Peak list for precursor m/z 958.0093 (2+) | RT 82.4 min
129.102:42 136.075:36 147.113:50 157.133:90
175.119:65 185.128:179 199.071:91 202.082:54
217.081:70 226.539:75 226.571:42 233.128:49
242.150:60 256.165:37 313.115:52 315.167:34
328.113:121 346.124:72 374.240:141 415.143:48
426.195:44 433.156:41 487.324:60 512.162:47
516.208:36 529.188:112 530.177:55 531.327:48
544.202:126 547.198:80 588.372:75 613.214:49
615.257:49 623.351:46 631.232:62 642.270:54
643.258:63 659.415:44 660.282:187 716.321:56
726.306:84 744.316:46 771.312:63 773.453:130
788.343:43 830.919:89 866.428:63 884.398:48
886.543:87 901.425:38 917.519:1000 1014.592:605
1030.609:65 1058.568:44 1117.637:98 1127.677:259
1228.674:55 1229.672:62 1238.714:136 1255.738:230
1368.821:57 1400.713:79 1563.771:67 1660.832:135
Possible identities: {"DTESNIQIGAINATIGAVK": "secure"}
Modified residues: none | Molecular formula: C81H139N23O30 | Mass error: -0.9 ppm | Intensity explained: 56% | Bonds covered: 14 of 18 | Organism: Fervidobacterium pennivorans
Matched peaks:
- 1014.592: y11
- 1127.677: y12
- 1255.738: y13
- 660.282: b6
- 185.128: AI internal
- 374.240: y4
- 1238.714: y13-NH3
- 773.453: y8
- 328.113: b3-H2O
- 529.188: b5-H2O
- 199.071: b2-H2O
- 157.133: AI-CO internal
- 886.543: y9
- 547.198: b5
- 588.372: y6
- 346.124: b3
- 217.081: b2
- 643.258: b6-NH3
- 771.312: b7-NH3
- 242.150: IQ internal
- 487.324: y5
- 1368.821: y14
- 530.177: b5-NH3
- 642.270: b6-H2O
- 202.082: SN internal
- 147.113: y1
- 415.143: b4-H2O
- 884.398: b8-NH3
- 659.415: y7
- 788.343: b7
- 129.102: y1-H2O
- 433.156: b4
- 901.425: b8
- 315.167: SNI internal

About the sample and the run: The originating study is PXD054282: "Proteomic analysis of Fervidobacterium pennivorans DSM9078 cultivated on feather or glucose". The biological material was derived from Fervidobacterium pennivorans DSM 9078. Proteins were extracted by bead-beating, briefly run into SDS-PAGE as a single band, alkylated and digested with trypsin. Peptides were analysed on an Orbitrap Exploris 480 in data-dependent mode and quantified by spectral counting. Sample details: strain: DSM 9078; genome: CP003260. Digestion protease: trypsin. For these measurements the instrument was Orbitrap Exploris 480.